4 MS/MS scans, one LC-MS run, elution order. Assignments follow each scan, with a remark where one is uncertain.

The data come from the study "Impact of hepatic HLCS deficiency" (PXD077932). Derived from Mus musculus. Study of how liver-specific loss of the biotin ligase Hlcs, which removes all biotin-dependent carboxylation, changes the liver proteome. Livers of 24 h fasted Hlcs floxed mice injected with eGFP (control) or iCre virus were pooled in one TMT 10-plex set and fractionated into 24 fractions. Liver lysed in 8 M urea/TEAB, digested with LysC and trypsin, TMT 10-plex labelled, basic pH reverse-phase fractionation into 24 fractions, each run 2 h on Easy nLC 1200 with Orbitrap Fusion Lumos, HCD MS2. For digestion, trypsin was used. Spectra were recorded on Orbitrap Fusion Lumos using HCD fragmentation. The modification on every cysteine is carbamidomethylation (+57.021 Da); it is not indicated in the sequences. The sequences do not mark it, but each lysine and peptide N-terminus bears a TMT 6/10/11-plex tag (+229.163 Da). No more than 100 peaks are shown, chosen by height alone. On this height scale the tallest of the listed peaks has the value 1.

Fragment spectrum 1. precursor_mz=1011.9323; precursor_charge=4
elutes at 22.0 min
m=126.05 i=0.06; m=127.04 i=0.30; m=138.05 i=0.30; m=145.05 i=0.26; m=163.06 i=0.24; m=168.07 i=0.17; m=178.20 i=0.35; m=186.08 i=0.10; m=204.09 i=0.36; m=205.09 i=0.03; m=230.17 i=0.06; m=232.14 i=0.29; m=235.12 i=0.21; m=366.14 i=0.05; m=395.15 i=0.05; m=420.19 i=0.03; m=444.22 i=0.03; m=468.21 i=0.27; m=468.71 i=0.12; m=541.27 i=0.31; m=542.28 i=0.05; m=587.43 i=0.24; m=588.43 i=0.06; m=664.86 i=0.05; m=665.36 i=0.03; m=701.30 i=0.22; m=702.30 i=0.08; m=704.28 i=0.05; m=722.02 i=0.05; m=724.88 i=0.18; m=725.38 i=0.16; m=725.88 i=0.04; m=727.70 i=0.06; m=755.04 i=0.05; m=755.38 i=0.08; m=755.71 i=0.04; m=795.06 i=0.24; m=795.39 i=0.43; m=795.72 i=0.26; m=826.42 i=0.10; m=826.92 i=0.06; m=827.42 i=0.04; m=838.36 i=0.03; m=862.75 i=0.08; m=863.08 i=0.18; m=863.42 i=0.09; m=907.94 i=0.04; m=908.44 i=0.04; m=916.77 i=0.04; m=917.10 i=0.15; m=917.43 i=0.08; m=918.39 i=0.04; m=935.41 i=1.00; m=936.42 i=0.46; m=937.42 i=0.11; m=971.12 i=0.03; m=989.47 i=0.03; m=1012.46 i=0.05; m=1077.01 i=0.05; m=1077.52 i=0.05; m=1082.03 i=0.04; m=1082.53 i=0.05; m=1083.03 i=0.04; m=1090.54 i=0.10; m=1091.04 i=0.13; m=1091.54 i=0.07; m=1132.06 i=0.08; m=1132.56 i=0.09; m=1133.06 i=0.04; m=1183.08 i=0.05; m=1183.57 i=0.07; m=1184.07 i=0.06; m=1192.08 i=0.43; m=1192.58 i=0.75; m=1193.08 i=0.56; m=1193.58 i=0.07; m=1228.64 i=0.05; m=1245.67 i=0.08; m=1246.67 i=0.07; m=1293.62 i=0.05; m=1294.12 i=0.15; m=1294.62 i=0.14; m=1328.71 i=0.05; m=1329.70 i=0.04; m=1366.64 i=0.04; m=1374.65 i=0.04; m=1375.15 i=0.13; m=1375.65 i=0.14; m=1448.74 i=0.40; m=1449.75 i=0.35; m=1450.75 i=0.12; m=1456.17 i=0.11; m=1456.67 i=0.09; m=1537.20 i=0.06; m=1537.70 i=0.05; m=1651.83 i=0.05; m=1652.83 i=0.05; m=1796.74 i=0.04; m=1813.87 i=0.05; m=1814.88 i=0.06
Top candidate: KPCN[Glycan:HexNAc2Hex9]ATDPHCPPDGR (confidence 90%)
Mods: an N-glycan of composition HexNAc2Hex9 on N4
Theoretical neutral mass: 4043.7010 Da
Matched intensity: 63%
Annotated peaks: y2 = 232.14, y4 = 444.22, y5 = 541.27, y6 = 701.30, y7 = 838.36, y8 = 935.41, y8^2+ = 468.21, b1 = 587.43, b7 = 1245.67, y8-NH3 = 918.39, b7-NH3 = 1228.64, HexNAc fragment oxonium = 138.05, HexNAc-2H2O oxonium = 168.07, HexNAc-H2O oxonium = 186.08, HexNAc oxonium = 204.09, HexHexNAc oxonium = 366.14, Y1^3+ = 795.06, Y2^3+ = 862.75, Y3^3+ = 916.77, Y0^2+ = 1090.54, Y1^2+ = 1192.08, Y2^2+ = 1293.62, Y3^2+ = 1374.65, internal PH = 235.12, internal PHC = 395.15, internal PHCPPD = 704.28, tag ion = 230.17, HexNAc oxonium iso1 = 205.09, y8^2+ iso1 = 468.71, y5 iso1 = 542.28, b1 iso1 = 588.43, y6 iso1 = 702.30, Y1^3+ iso1 = 795.39, Y1^3+ iso2 = 795.72, Y2^3+ iso1 = 863.08, Y2^3+ iso2 = 863.42, y8 iso1 = 936.42, y8 iso2 = 937.42, Y0^2+ iso1 = 1091.04, Y0^2+ iso2 = 1091.54, Y1^2+ iso1 = 1192.58, Y1^2+ iso2 = 1193.08, Y1^2+ iso3 = 1193.58, b7 iso1 = 1246.67, Y2^2+ iso1 = 1294.12, Y2^2+ iso2 = 1294.62

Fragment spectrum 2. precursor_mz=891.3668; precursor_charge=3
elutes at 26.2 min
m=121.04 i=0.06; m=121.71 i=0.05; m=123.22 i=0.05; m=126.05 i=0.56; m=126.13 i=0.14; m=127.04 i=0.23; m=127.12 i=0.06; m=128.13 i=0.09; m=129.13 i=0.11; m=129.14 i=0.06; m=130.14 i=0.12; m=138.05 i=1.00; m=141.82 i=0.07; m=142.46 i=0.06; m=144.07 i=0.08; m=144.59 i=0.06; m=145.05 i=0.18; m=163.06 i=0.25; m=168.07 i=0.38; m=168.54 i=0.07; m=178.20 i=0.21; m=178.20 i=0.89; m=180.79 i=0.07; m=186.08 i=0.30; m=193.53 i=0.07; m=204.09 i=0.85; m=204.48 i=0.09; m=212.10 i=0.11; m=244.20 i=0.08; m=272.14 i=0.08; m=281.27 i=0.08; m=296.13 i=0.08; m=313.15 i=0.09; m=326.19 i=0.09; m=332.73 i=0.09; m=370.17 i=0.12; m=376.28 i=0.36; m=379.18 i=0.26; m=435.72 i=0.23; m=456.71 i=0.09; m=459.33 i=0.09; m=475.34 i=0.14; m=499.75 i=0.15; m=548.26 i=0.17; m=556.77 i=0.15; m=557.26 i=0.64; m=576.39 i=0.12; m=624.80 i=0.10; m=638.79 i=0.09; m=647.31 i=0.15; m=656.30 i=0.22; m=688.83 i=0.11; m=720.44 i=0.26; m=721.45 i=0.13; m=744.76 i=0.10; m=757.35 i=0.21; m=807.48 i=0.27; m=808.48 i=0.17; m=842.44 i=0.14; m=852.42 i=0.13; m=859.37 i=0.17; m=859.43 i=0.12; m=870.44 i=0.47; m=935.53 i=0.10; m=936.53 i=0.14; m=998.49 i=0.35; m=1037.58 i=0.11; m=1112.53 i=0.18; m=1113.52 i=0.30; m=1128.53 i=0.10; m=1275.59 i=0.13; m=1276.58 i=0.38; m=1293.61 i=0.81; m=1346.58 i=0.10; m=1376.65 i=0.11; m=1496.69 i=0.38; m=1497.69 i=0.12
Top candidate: none found

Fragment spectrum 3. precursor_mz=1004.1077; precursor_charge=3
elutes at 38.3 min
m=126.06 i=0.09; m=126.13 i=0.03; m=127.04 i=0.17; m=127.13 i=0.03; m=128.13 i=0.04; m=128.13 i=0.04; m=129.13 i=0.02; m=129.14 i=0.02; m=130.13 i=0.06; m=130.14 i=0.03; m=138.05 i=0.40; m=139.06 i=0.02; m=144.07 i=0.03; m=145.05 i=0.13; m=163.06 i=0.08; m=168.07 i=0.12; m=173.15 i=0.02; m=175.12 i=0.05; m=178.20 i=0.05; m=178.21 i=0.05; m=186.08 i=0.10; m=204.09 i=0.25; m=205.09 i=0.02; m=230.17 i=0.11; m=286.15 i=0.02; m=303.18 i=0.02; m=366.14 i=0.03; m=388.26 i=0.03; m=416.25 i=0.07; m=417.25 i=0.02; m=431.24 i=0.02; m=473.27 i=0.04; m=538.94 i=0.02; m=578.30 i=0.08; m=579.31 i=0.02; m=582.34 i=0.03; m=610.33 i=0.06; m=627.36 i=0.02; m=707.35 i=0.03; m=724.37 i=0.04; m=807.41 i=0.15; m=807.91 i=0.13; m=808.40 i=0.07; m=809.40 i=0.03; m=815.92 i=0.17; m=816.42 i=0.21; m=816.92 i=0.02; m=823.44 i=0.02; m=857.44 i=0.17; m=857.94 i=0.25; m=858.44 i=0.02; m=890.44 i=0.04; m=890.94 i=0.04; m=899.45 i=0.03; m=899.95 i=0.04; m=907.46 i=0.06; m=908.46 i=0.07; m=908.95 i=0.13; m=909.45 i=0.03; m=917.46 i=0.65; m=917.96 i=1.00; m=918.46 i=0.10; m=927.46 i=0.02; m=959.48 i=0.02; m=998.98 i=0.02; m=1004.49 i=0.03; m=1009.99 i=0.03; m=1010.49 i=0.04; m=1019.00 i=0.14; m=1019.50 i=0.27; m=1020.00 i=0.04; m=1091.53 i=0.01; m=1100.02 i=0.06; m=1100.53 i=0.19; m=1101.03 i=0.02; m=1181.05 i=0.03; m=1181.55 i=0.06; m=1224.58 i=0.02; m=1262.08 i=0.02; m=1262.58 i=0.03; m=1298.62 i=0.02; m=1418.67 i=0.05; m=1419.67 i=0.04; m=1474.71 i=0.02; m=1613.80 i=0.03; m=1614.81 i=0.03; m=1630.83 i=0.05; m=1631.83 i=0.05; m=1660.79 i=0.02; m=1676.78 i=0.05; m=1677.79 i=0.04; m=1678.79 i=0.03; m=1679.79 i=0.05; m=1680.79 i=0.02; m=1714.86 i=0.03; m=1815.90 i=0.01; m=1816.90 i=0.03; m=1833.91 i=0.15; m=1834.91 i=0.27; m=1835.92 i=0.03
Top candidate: WGHN[Glycan:HexNAc2Hex6]VTEFQQR with an M+1 precursor (confidence 90%)
Mods: an N-glycan of composition HexNAc2Hex6 on N4
Theoretical neutral mass: 3008.2972 Da
Matched intensity: 71%
Annotated peaks: y1 = 175.12, y2 = 303.18, y3 = 431.24, y4 = 578.30, y5 = 707.35, y6 = 808.40, y7 = 907.46, b1 = 416.25, b2 = 473.27, b3 = 610.33, b4 = 724.37, b5 = 823.44, y2-NH3 = 286.15, y7-NH3 = 890.44, a1 = 388.26, a3 = 582.34, HexNAc fragment oxonium = 138.05, HexNAc fragment oxonium = 144.07, HexNAc-2H2O oxonium = 168.07, HexNAc-H2O oxonium = 186.08, HexNAc oxonium = 204.09, HexHexNAc oxonium = 366.14, Y0^2+ = 815.92, Y1^2+ = 917.46, Y2^2+ = 1019.00, Y3^2+ = 1100.02, Y4^2+ = 1181.05, Y5^2+ = 1262.08, Y0 = 1630.83, Y1 = 1833.91, tag ion = 230.17, reporter ion = 126.13, reporter ion = 127.13, reporter ion = 128.13, reporter ion = 128.13, reporter ion = 129.13, reporter ion = 129.14, reporter ion = 130.13, reporter ion = 130.14, HexNAc fragment oxonium iso1 = 139.06, HexNAc oxonium iso1 = 205.09, b1 iso1 = 417.25, y4 iso1 = 579.31, y6 iso1 = 809.40, Y0^2+ iso1 = 816.42, Y0^2+ iso2 = 816.92, Y1^2+ iso1 = 917.96, Y1^2+ iso2 = 918.46, Y2^2+ iso1 = 1019.50, Y2^2+ iso2 = 1020.00, Y3^2+ iso1 = 1100.53, Y3^2+ iso2 = 1101.03, Y4^2+ iso1 = 1181.55, Y5^2+ iso1 = 1262.58, Y0 iso1 = 1631.83, Y1 iso1 = 1834.91, Y1 iso2 = 1835.92

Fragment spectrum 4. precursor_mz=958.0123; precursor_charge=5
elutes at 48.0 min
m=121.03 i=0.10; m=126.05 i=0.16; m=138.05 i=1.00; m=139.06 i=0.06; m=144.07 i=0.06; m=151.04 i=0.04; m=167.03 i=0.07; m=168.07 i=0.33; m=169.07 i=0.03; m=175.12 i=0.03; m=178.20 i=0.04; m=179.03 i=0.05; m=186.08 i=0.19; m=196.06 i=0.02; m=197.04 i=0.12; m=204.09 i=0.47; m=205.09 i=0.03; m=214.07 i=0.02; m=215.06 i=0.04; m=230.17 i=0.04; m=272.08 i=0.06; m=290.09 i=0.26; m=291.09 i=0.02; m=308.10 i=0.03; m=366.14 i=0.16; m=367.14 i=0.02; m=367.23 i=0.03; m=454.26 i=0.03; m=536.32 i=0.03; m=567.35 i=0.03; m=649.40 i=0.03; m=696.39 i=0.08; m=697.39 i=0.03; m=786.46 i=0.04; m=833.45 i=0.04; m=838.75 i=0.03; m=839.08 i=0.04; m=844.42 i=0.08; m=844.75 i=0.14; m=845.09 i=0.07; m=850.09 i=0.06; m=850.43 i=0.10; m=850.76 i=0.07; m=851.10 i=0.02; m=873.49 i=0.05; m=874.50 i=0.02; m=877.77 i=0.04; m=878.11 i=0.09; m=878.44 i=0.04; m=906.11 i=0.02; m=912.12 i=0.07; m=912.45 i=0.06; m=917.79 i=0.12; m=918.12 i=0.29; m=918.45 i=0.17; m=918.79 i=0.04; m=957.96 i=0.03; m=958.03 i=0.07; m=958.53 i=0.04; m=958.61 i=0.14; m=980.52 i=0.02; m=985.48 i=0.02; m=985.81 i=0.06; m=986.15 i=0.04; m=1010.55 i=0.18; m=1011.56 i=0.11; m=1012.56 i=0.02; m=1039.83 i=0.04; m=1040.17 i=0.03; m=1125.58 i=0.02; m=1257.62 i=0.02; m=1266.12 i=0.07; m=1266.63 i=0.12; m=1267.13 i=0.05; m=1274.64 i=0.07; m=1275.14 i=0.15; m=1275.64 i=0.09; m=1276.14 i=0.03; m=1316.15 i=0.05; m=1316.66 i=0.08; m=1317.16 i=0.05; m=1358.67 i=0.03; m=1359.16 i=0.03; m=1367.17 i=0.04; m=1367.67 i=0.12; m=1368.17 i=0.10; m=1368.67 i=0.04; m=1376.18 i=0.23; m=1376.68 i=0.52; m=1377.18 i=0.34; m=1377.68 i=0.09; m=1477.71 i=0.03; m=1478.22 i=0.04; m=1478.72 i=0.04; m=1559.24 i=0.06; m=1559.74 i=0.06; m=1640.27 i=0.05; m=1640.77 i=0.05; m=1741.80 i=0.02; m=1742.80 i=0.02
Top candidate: HSIEHFNN[Glycan:HexNAc4Hex5NeuGc2]NTDHSHLFTLR with an M+1 precursor (confidence 90%)
Mods: an N-glycan of composition HexNAc4Hex5NeuGc2 on N8
Theoretical neutral mass: 4784.0193 Da
Matched intensity: 68%
Annotated peaks: y1 = 175.12, y4 = 536.32, y5 = 649.40, y6 = 786.46, y7 = 873.49, y8 = 1010.55, y9 = 1125.58, b1 = 367.23, b2 = 454.26, b3 = 567.35, b4 = 696.39, b5 = 833.45, b6 = 980.52, HexNAc fragment oxonium = 138.05, HexNAc fragment oxonium = 144.07, HexNAc-2H2O oxonium = 168.07, HexNAc-H2O oxonium = 186.08, HexNAc oxonium = 204.09, NeuGc-H2O oxonium = 290.09, NeuGc oxonium = 308.10, HexHexNAc oxonium = 366.14, Y0^3+ = 850.09, Y1^3+ = 917.79, Y2^3+ = 985.48, Y0^2+ = 1274.64, Y1^2+ = 1376.18, Y2^2+ = 1477.71, tag ion = 230.17, HexNAc fragment oxonium iso1 = 139.06, HexNAc-2H2O oxonium iso1 = 169.07, HexNAc oxonium iso1 = 205.09, NeuGc-H2O oxonium iso1 = 291.09, HexHexNAc oxonium iso1 = 367.14, b4 iso1 = 697.39, Y0^3+ iso1 = 850.43, Y0^3+ iso2 = 850.76, Y0^3+ iso3 = 851.10, y7 iso1 = 874.50, Y1^3+ iso1 = 918.12, Y1^3+ iso2 = 918.45, Y1^3+ iso3 = 918.79, Y2^3+ iso1 = 985.81, Y2^3+ iso2 = 986.15, y8 iso1 = 1011.56, y8 iso2 = 1012.56, Y0^2+ iso1 = 1275.14, Y0^2+ iso2 = 1275.64, Y0^2+ iso3 = 1276.14, Y1^2+ iso1 = 1376.68, Y1^2+ iso2 = 1377.18, Y1^2+ iso3 = 1377.68, Y2^2+ iso1 = 1478.22, Y2^2+ iso2 = 1478.72